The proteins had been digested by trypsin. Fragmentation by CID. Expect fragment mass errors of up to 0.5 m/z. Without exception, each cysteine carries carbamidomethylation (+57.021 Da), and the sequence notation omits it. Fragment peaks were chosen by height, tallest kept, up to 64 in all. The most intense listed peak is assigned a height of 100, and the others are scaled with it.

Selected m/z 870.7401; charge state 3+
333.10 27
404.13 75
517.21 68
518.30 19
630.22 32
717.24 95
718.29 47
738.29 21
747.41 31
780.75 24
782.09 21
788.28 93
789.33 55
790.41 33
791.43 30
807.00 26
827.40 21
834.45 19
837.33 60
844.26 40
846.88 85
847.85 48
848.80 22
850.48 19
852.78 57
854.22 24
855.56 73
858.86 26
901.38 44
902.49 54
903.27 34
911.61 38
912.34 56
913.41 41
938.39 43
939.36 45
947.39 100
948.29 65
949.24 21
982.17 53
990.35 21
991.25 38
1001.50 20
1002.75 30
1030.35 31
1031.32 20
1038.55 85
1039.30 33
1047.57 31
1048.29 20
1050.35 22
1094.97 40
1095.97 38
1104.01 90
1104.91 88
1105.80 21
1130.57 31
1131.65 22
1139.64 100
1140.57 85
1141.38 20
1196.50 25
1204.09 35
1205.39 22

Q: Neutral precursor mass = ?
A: (m/z − 1.00728) × 3 = 2609.198 Da.

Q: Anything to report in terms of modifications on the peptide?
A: No, none to report.

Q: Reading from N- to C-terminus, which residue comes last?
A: K, lysine.

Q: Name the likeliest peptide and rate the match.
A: DTLMMGADHYQTESEIASLLAEGK (confident)

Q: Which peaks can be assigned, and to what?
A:
333.10 y3 +EGK
404.13 y4 +A
517.21 y5 +L
630.22 y6 +L
717.24 y7 +S
788.28 y8 +A
901.38 y9 +I
1030.35 y10 +E
747.41 b13^2
855.56 b15^2 +SE
912.34 b16^2 +I
947.39 b17^2 +A
991.25 b18^2 +S
1047.57 b19^2 +L
1104.01 b20^2 +L
1139.64 b21^2 +A
1204.09 b22^2 +E
738.29 y14^2 or b13-H2O^2
518.30 y5 13C
718.29 y7 13C
789.33 y8 13C
1031.32 y10 13C

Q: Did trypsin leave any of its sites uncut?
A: It has none.